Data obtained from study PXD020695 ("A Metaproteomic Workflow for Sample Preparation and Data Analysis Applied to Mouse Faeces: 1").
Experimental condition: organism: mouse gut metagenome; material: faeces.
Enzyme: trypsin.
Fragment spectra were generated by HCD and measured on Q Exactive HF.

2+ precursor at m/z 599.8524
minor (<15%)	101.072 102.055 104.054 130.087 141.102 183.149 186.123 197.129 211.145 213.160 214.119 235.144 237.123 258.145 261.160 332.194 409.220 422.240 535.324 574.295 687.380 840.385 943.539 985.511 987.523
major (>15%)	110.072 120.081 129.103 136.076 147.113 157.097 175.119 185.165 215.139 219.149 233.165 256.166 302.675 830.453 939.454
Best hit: GVVIGTHLFQK, probability 99%
Mods: none; Bond coverage: 6 of 10; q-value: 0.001; Order not fixed by the main ion series: G1-V2, G5-H7, F9-Q10
Assigned peaks: 120.081 = immonium F | 129.103 = a2 | 256.166 = b3 | 830.453 = y7 | 185.165 = VI-CO internal | 233.165 = LF-CO internal | 147.113 = y1 | 157.097 = b2 | 110.072 = immonium H | 943.539 = y8 | 258.145 = y2-NH3 | 130.087 = y1-NH3 | 213.160 = VI internal | 409.220 = IGTH internal | 101.072 = immonium Q | 261.160 = LF internal | 422.240 = y3 | 535.324 = y4